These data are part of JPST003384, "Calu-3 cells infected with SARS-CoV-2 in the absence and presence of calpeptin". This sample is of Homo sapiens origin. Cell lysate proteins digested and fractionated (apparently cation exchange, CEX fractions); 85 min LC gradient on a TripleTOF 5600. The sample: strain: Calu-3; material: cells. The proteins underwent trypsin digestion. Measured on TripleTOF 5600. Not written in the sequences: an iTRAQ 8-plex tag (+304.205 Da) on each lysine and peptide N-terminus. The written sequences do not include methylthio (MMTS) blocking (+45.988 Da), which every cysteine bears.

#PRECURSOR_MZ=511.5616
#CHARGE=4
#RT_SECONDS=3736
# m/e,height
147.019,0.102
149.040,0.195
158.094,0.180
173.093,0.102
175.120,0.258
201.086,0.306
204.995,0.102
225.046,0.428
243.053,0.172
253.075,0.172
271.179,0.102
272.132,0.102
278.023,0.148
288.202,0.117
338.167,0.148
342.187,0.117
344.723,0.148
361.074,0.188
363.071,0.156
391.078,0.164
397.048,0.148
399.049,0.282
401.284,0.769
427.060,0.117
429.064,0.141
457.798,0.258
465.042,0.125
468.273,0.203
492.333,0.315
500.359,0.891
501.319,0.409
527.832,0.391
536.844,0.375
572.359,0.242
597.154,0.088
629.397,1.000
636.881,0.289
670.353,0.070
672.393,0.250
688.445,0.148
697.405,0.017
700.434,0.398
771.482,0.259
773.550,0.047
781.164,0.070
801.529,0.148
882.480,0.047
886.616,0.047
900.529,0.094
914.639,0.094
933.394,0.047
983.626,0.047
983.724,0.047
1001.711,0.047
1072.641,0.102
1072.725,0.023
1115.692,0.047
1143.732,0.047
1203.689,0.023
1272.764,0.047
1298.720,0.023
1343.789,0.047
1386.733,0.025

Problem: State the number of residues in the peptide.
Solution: Length: 16 residues.

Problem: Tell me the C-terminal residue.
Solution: R = arginine.

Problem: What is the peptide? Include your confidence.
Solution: RQVLLSAAEAAEVILR
Confidence: near certain

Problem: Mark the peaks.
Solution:
* 158.094 = y(1)-NH3
* 173.093 = int AE-CO
* 175.120 = y(1)
* 201.086 = int AE
* 271.179 = y(2)-NH3
* 288.202 = y(2)
* 344.723 = b(3)^2
* 401.284 = y(3)
* 500.359 = y(4)
* 501.319 = b(6)^2
* 527.832 = b(7)-H2O^2
* 536.844 = b(7)^2
* 572.359 = b(8)^2
* 629.397 = y(5)
* 636.881 = b(9)^2
* 672.393 = b(10)^2
* 688.445 = b(3)
* 700.434 = y(6)
* 771.482 = y(7)
* 801.529 = b(4)
* 900.529 = y(8)
* 983.626 = b(6)-H2O
* 1143.732 = b(8)
* 1272.764 = b(9)
* 1343.789 = b(10)